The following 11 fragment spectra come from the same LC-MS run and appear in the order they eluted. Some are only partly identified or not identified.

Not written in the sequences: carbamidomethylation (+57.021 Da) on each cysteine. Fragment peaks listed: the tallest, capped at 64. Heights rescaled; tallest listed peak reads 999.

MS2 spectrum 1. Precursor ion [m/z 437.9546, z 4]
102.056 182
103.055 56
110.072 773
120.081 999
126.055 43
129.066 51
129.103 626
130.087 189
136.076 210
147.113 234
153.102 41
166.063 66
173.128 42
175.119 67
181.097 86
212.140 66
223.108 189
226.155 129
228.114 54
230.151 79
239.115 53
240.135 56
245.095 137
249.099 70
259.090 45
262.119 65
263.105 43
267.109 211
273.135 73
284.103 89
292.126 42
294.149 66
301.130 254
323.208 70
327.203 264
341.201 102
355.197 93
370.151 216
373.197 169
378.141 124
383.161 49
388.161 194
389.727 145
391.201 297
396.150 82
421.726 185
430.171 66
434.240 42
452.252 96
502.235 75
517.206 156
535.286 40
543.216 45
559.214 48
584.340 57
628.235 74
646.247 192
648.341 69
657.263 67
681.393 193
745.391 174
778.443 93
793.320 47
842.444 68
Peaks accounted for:
147.113 → y1
294.149 → y2
391.201 → y3
648.341 → y5
745.391 → y6
373.197 → y6^2
842.444 → y7
421.726 → y7^2
388.161 → b3
517.206 → b4
646.247 → b5
793.320 → b6
129.103 → y1-H2O
130.087 → y1-NH3
230.151 → y2-CH4SO
327.203 → y3-CH4SO
502.235 → y4-H2O
584.340 → y5-CH4SO
681.393 → y6-CH4SO
341.201 → y6-CH4SO^2
778.443 → y7-CH4SO
389.727 → y7-CH4SO^2
370.151 → b3-H2O
628.235 → b5-H2O
223.108 → a2
226.155 → int PK
239.115 → int HE-CO
245.095 → int PM(+15.99)
249.099 → int HE-H2O
259.090 → int EE
262.119 → int FN
267.109 → int HE
273.135 → int YH-CO
301.130 → int YH
323.208 → int PPK
355.197 → int PKE
378.141 → int HEE-H2O
396.150 → int HEE
430.171 → int YHE
452.252 → int PPKE
543.216 → int HEEF
559.214 → int YHEE
102.056 → imm. E
110.072 → imm. H
120.081 → imm. F
136.076 → imm. Y
Potential peptides:
1. SYHEEFNPPKEPM(+15.99)K	99%
Theoretical neutral mass: 1747.7876 Da
Species: Homo sapiens

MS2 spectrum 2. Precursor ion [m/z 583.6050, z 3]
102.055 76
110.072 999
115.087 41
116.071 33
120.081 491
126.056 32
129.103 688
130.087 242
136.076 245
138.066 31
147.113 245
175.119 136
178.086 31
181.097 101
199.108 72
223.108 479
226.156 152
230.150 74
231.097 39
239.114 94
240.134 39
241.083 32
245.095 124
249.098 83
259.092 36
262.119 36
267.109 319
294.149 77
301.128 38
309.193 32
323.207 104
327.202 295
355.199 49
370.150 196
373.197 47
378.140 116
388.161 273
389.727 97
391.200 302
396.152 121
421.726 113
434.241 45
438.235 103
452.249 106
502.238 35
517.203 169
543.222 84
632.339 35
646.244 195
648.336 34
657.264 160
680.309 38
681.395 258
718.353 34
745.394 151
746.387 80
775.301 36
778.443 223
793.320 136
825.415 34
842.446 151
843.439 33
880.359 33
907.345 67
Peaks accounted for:
147.113 → y1
294.149 → y2
391.200 → y3
648.336 → y5
745.394 → y6
373.197 → y6^2
842.446 → y7
421.726 → y7^2
388.161 → b3
517.203 → b4
646.244 → b5
793.320 → b6
907.345 → b7
129.103 → y1-H2O
130.087 → y1-NH3
230.150 → y2-CH4SO
327.202 → y3-CH4SO
502.238 → y4-H2O
681.395 → y6-CH4SO
778.443 → y7-CH4SO
825.415 → y7-NH3
389.727 → y7-CH4SO^2
370.150 → b3-H2O
775.301 → b6-H2O
223.108 → a2
226.156 → int PK
231.097 → int EE-CO
239.114 → int HE-CO
241.083 → int EE-H2O
245.095 → int PM(+15.99)
249.098 → int HE-H2O
259.092 → int EE
262.119 → int FN
267.109 → int HE
301.128 → int YH
323.207 → int PPK
355.199 → int PKE
378.140 → int HEE-H2O
396.152 → int HEE
452.249 → int PPKE
543.222 → int HEEF
102.055 → imm. E
110.072 → imm. H
120.081 → imm. F
136.076 → imm. Y
Potential peptides:
1. SYHEEFNPPKEPM(+15.99)K	99%
Theoretical neutral mass: 1747.7876 Da
Species: Homo sapiens

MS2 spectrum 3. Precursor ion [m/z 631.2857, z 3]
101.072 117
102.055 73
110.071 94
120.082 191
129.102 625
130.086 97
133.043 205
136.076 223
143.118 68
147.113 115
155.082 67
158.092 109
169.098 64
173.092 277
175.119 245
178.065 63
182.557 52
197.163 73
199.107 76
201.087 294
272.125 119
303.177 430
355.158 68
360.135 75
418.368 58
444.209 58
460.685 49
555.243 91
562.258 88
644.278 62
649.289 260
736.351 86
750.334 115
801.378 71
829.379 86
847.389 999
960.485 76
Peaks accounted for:
175.119 → y1
303.177 → y3
562.258 → y6
649.289 → y7
750.334 → y8
847.389 → y9
201.087 → b2
272.125 → b3
444.209 → b5
158.092 → y1-NH3
829.379 → y9-H2O
555.243 → b6-H2O
173.092 → a2
199.107 → int PT
360.135 → int ACQ
101.072 → imm. Q
102.055 → imm. E
133.043 → imm. C(cam)
Potential peptides:
1. AEAATEACQLPTSSGDAGR	99%
Theoretical neutral mass: 1890.8378 Da
Species: Homo sapiens

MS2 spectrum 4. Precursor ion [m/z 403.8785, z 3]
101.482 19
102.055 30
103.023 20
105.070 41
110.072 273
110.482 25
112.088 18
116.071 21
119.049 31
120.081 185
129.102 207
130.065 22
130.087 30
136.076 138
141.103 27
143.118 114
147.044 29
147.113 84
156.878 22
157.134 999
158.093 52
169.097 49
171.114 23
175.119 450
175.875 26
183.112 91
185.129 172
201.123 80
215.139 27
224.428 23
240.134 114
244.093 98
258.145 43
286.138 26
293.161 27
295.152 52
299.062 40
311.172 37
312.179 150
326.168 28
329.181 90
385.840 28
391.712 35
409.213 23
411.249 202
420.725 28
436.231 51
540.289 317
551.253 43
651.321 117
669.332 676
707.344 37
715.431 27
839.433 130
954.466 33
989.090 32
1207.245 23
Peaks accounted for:
175.119 → y1
312.179 → y2
411.249 → y3
540.289 → y4
669.332 → y5
391.712 → y6^2
839.433 → y7
954.466 → y8
185.129 → b2
158.093 → y1-NH3
295.152 → y2-NH3
651.321 → y5-H2O
326.168 → y5-H2O^2
157.134 → a2
143.118 → int GI-CO
171.114 → int GI
244.093 → int AN(+0.98)G
286.138 → int N(+0.98)GI
102.055 → imm. E
110.072 → imm. H
112.088 → imm. R-NH3
Potential peptides:
1. ALAN(+0.98)GIEEVHR	99%
Theoretical neutral mass: 1208.6150 Da
Species: Homo sapiens

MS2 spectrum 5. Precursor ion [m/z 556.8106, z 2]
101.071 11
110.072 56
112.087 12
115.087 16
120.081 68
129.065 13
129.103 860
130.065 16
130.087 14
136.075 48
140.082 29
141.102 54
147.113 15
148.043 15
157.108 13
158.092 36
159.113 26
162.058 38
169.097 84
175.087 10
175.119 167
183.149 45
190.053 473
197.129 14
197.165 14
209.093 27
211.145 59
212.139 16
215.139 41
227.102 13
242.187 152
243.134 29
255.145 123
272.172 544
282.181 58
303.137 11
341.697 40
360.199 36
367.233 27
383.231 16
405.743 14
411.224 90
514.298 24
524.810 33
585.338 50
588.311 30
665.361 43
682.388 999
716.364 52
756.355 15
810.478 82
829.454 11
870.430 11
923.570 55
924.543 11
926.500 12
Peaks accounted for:
175.119 → y1
272.172 → y2
514.298 → y4
585.338 → y5
682.388 → y6
341.697 → y6^2
810.478 → y7
405.743 → y7^2
923.570 → y8
190.053 → b1
303.137 → b2
157.108 → y1-H2O
158.092 → y1-NH3
255.145 → y2-NH3
665.361 → y6-NH3
367.233 → b3-CH4SO
162.058 → a1
524.810 → p-CH4SO^2
141.102 → int PA-CO
169.097 → int PA
209.093 → int EP-H2O
215.139 → int LE-CO
227.102 → int EP
242.187 → int LK
243.134 → int LE
282.181 → int PAL
411.224 → int PALE
112.087 → imm. R-NH3
Potential peptides:
1. (+42.01)-M(+15.99)LKPALEPR	99%
Theoretical neutral mass: 1111.6060 Da
Species: Homo sapiens

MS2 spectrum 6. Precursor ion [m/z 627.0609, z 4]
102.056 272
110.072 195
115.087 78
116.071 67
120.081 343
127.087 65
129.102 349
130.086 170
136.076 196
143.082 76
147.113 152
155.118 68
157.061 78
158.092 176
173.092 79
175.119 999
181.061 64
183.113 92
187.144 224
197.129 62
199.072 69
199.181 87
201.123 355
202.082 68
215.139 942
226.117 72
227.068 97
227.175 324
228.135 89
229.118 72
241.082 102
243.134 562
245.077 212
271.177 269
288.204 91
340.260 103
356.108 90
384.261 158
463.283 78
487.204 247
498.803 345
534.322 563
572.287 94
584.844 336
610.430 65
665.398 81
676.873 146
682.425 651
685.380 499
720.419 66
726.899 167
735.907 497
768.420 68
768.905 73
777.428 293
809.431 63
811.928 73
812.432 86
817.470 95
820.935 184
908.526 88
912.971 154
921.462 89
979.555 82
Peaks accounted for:
175.119 → y1
288.204 → y2
682.425 → y6
463.283 → y8^2
498.803 → y9^2
534.322 → y10^2
584.844 → y11^2
685.380 → y13^2
735.907 → y14^2
809.431 → y15^2
243.134 → b2
487.204 → b4
158.092 → y1-NH3
271.177 → y2-NH3
665.398 → y6-NH3
908.526 → y8-NH3
676.873 → y13-NH3^2
726.899 → y14-H2O^2
777.428 → y15-CH4SO^2
215.139 → a2
115.087 → int AA-CO
143.082 → int AA
173.092 → int TA
183.113 → int VT-H2O
197.129 → int PV
201.123 → int VT
202.082 → int NS
227.068 → int ED-H2O
228.135 → int IN
229.118 → int DI
245.077 → int ED
102.056 → imm. E
Potential peptides:
1. LEEDINSSM(+15.99)TNSTAASRPPVTLR	99%
Theoretical neutral mass: 2504.2177 Da
Species: Homo sapiens

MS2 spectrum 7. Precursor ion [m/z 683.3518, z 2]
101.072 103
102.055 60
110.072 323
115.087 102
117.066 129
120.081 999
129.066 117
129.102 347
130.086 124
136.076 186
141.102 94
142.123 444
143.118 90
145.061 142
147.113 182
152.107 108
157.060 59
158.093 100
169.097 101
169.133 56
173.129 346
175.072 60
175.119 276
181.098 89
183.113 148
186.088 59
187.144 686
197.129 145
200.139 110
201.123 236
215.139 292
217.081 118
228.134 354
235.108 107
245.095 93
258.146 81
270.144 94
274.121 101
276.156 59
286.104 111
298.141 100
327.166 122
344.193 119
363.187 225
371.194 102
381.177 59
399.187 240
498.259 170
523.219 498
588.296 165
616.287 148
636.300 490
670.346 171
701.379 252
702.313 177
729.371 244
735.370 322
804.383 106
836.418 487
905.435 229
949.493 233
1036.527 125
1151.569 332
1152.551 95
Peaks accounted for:
147.113 → y1
276.156 → y2
363.187 → y3
523.219 → y4
636.300 → y5
735.370 → y6
836.418 → y7
949.493 → y8
1036.527 → y9
1151.569 → y10
215.139 → b2
129.102 → y1-H2O
130.086 → y1-NH3
258.146 → y2-H2O
197.129 → b2-H2O
399.187 → b4-H2O
187.144 → a2
102.055 → imm. E
Potential peptides:
1. ITN(+0.98)SLTVLCSEK	99%
Theoretical neutral mass: 1364.6857 Da
Species: Homo sapiens

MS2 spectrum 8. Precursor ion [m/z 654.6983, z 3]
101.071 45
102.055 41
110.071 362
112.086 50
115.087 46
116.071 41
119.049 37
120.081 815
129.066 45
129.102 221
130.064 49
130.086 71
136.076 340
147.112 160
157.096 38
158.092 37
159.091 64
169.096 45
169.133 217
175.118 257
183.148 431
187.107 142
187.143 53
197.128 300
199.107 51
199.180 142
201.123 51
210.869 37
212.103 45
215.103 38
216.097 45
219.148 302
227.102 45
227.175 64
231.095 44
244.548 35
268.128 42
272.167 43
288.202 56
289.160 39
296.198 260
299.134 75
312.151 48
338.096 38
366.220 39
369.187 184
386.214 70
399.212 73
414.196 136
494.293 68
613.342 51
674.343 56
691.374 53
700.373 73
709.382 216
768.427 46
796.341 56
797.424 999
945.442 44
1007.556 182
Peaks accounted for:
175.118 → y1
289.160 → y2
386.214 → y3
613.342 → y5
700.373 → y6
797.424 → y7
399.212 → y7^2
1007.556 → y9
158.092 → y1-NH3
369.187 → y3-NH3
219.148 → a2
296.198 → int VPV
299.134 → int PSN
414.196 → int PTSQ
494.293 → int PVVPT
101.071 → imm. Q
112.086 → imm. R-NH3
120.081 → imm. F
Potential peptides:
1. FVPVVPTSQPIPSNIPNR	90%
Theoretical neutral mass: 1961.0734 Da
Species: Homo sapiens

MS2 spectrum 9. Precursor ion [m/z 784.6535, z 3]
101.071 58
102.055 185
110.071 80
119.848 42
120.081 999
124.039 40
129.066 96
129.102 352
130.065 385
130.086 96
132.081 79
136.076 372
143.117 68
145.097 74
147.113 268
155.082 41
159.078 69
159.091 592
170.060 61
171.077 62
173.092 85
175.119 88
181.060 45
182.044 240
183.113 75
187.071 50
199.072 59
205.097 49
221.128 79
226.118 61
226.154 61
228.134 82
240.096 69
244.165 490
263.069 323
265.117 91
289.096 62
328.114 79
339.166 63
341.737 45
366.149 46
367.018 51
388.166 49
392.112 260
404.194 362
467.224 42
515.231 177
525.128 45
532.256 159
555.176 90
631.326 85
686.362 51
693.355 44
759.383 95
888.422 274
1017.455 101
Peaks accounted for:
147.113 → y1
244.165 → y2
404.194 → y3
532.256 → y4
631.326 → y5
759.383 → y6
888.422 → y7
1017.455 → y8
263.069 → b2
392.112 → b3
555.176 → b4
129.102 → y1-H2O
130.086 → y1-NH3
226.154 → y2-H2O
515.231 → y4-NH3
199.072 → b2-CH4SO
328.114 → b3-CH4SO
159.078 → int GE-CO
187.071 → int GE
205.097 → int FG
228.134 → int QV
289.096 → int QC
388.166 → int VQC
101.071 → imm. Q
102.055 → imm. E
120.081 → imm. F
136.076 → imm. Y
159.091 → imm. W
Potential peptides:
1. DM(+15.99)EYFFGENWEEQVQCPK	99%
Theoretical neutral mass: 2350.9511 Da
Species: Homo sapiens

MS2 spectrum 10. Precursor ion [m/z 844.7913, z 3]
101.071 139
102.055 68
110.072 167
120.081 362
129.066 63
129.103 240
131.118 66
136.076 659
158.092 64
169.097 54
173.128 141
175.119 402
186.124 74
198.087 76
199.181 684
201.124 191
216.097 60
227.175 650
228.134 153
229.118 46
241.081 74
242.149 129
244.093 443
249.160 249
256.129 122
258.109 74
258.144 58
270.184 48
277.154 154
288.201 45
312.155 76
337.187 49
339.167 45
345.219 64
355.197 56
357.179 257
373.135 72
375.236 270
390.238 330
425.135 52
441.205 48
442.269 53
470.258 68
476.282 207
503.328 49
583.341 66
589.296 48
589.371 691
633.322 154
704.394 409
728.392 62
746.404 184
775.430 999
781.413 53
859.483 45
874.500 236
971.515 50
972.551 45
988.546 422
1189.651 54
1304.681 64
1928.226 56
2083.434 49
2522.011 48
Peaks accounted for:
175.119 → y1
288.201 → y2
375.236 → y3
476.282 → y4
589.371 → y5
704.394 → y6
775.430 → y7
874.500 → y8
988.546 → y9
227.175 → b2
390.238 → b3
503.328 → b4
746.404 → b6
859.483 → b7
158.092 → y1-NH3
971.515 → y9-NH3
728.392 → b6-H2O
199.181 → a2
173.128 → int SL-CO
201.124 → int SL
216.097 → int N(+0.98)Q-CO
228.134 → int LN
229.118 → int LN(+0.98)
242.149 → int QL
244.093 → int N(+0.98)Q
249.160 → int IY-CO
258.109 → int QE
277.154 → int IY
357.179 → int LN(+0.98)Q
373.135 → int QED
470.258 → int LN(+0.98)QL
101.071 → imm. Q
102.055 → imm. E
136.076 → imm. Y
Potential peptides:
1. IIYLN(+0.98)QLLQEDSLNVADLTSLR	60%
2. IIYLNQ(+0.98)LLQEDSLNVADLTSLR	40%
Same sequence; the site is what is uncertain.
Species: Homo sapiens

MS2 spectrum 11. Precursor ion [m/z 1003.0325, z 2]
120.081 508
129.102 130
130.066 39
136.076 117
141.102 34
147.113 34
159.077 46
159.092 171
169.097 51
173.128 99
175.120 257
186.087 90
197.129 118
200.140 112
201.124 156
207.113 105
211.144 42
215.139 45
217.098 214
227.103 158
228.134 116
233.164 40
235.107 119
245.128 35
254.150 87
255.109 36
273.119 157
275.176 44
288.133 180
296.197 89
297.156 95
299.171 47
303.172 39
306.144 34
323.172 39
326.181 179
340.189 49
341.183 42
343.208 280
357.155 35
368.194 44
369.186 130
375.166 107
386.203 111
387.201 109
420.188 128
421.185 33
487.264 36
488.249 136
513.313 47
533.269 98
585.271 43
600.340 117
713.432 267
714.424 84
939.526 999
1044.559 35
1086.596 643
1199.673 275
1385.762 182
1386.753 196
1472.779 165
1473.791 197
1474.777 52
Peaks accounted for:
175.120 → y1
343.208 → y3
513.313 → y5
600.340 → y6
713.432 → y7
939.526 → y9
1086.596 → y10
1199.673 → y11
1385.762 → y12
1472.779 → y13
235.107 → b2
306.144 → b3
420.188 → b4
533.269 → b5
326.181 → y3-NH3
217.098 → b2-H2O
288.133 → b3-H2O
207.113 → a2
141.102 → int PA-CO
159.077 → int SA
169.097 → int PA
173.128 → int LS-CO
186.087 → int AN
200.140 → int NL-CO
201.124 → int LS
211.144 → int LP
227.103 → int PE
228.134 → int NL
245.128 → int FP
255.109 → int SAN-H2O
273.119 → int SAN
299.171 → int ANL
386.203 → int SANL
387.201 → int LSW
120.081 → imm. F
159.092 → imm. W
1473.791 → y13+i
Potential peptides:
1. FSANLSWLFPELSGLPAR	99%
Theoretical neutral mass: 2004.0469 Da
Species: Homo sapiens

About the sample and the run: Sample organism: Homo sapiens. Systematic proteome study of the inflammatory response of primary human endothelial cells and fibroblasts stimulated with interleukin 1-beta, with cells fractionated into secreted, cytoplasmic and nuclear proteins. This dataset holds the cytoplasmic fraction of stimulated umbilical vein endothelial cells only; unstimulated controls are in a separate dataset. Sample conditions: strain: HUVEC (primary human umbilical vein endothelial cells); material: endothelial cells; treatment: interleukin 1-beta; extract: cytoplasmic fraction; method: Q Exactive, data-dependent acquisition, label-free. Digestion protease: trypsin. Fragmentation by HCD.